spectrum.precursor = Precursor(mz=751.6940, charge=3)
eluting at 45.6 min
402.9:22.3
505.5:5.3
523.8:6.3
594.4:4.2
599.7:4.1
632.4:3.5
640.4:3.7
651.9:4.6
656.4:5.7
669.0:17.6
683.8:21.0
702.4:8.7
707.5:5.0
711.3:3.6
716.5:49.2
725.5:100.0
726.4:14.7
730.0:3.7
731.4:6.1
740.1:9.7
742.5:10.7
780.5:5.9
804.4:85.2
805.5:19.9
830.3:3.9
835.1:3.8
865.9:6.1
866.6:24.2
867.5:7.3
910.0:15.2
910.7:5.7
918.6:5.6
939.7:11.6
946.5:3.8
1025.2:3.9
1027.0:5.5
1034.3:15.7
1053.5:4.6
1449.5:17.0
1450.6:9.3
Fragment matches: 594.4 (y5), 707.5 (y6), 804.4 (y7), 402.9 (y7^2), 656.4 (y12^2), 866.6 (y15^2), 910.0 (y16^2), 1034.3 (y18^2), 669.0 (b12^2), 1449.5 (b13), 725.5 (b13^2), 830.3 (b15^2), 865.9 (b16^2), 939.7 (b17^2), 1025.2 (y18-18^2), 683.8 (y18-18^3), 716.5 (b13-18^2), 805.5 (y7+i), 1450.6 (b13+i)
Candidates:
1) GETFSC(+71.04)M(+15.99)VGHEALPLAFTQK (70%)
2) anything else (30%)
Precursor neutral mass: 2252.060 Da

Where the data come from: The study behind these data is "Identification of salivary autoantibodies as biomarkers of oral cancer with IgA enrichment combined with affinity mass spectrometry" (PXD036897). The sample analysed here came from Homo sapiens. Conditions of this sample: run type: fraction series; strain: OECM-1 and SCC4 cell lysate (mixed); material: antigens immunoprecipitated with salivary IgA; treatment: pull-down with pooled salivary IgA (peptide M beads); extract: SDS-PAGE in-gel tryptic digest; fraction: gel slice 05. The peptides result from digestion with trypsin. Recorded with CID fragmentation (instrument: LTQ Orbitrap XL). Fragment masses are of low resolution, good to about 0.5 m/z.